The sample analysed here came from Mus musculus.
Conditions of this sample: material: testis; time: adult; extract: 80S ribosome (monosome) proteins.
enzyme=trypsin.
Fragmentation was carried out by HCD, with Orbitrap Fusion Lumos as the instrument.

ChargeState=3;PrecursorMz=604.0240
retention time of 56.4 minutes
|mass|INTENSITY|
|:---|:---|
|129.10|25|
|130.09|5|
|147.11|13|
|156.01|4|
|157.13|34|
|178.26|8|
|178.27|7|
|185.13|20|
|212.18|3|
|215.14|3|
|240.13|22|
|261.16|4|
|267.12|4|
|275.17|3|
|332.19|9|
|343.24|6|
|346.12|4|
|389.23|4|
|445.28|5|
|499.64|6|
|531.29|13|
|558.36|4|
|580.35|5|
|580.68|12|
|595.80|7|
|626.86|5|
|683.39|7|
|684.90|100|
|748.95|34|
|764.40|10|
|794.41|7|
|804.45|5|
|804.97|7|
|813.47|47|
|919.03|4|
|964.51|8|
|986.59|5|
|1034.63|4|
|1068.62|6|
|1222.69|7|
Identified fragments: {"y13++": 684.90, "y15++": 813.47, "y14++": 748.95, "a2": 157.13, "y1-H2O": 129.10, "b2": 185.13, "y1": 147.11, "y4": 332.19, "b12++": 683.39, "y15-NH3++": 804.97, "y14+++": 499.64, "b11++": 626.86, "y10": 986.59, "y5": 445.28, "y15-H2O++": 804.45, "y1-NH3": 130.09, "y6": 558.36, "b5-H2O++": 261.16, "y3": 275.17}
Proposed peptides:
1. ALEKPERPFLAILGGAK [confident]
Monoisotopic mass: 1809.0513 Da
Mass error: -0.6 ppm
Intensity explained: 69%
Cleavages seen: 9 of 16
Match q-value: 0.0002
Species: Mus musculus
Order taken from the database: A1-L2, P5-R7, P8-A11, G15-A16